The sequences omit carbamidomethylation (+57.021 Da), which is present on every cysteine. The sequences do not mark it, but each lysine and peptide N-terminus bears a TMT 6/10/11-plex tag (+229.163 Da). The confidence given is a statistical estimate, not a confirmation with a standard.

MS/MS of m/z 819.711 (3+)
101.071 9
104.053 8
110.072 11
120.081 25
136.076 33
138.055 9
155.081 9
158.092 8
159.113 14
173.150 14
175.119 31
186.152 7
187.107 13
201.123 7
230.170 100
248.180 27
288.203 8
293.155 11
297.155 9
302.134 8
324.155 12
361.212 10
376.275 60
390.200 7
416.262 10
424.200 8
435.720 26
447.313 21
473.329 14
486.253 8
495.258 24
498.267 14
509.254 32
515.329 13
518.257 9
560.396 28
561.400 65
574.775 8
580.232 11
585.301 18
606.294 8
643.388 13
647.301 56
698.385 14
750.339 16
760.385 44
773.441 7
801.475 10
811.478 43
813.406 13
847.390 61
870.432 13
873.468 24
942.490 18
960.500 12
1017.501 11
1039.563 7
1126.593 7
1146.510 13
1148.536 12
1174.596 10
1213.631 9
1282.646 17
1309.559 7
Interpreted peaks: 230.170: cleaved tag | 847.390: y7 | 647.301: b9-H2O++ | 136.076: Imm-Y | 509.254: b7++ | 175.119: y1 | 435.720: b6++ | 120.081: Imm-F | 585.301: b3 | 750.339: y6 | 498.267: b2 | 698.385: b4 | 813.406: b5 | 870.432: b6 | 1146.510: y10 | 1148.536: b8 | 1017.501: b7 | 580.232: y4 | 110.072: Imm-H | 293.155: b3++ | 361.212: b1 | 101.071: Imm-Q | 424.200: y7++ | 574.775: b8++ | 104.053: Imm-M | 158.092: y1-NH3
Peptide candidates:
#1 MHSIN(deam)GFMYGNQPGLNMCR, 99%
Calculated monoisotopic mass: 2456.1061 Da; Matched intensity: 47%; Cleavages seen: 13 of 18; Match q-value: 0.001; Measured neutral mass: 2456.111 Da; Residues the ladder does not order: G10-Q12, G14-L15, N16-C18

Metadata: The specimen is from Canis lupus familiaris. Conditions of this sample: material: cerebrospinal fluid; multiplexed groups: intervertebral disc herniation and healthy control, with pooled internal standard. Digestion: trypsin. Spectrometer: Q Exactive Plus.